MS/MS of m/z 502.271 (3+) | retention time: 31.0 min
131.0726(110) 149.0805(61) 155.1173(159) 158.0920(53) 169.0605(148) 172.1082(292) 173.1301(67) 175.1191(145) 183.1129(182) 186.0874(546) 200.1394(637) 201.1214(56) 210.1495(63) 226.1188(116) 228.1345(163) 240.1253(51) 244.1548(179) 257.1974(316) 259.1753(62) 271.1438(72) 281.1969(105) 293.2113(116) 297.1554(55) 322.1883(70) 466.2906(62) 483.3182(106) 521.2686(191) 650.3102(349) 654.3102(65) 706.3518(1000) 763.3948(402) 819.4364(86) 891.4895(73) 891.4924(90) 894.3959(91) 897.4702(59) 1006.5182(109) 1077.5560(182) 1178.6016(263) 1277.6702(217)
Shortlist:
1. NIVTADKLESTASR - firm, 99%
Modified residues: none | Chemical formula: C62H109N19O24
Assignments: 200.1394 is a2, 763.3948 is y7, 650.3102 is y6, 1178.6016 is y11, 1277.6702 is y12, 521.2686 is y5, 1077.5560 is y10, 228.1345 is b2, 175.1191 is y1, 1006.5182 is y9, 891.4895 is y8, 158.0920 is y1-NH3

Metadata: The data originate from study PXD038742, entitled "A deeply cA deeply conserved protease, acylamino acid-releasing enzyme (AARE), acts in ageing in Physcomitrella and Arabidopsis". The study examines the role of acylamino acid-releasing enzymes (AARE), proteases acting on oxidized proteins, in plant ageing in the moss Physcomitrella and in Arabidopsis. Proteomics here covers immunoprecipitations of Citrine-tagged PpAARE isoforms from Physcomitrella protonema to identify the tagged protein and its interaction partners, including other AARE isoforms. Conditions of this sample: organism: Physcomitrella patens. For digestion, trypsin was used. Source instrument: Q Exactive.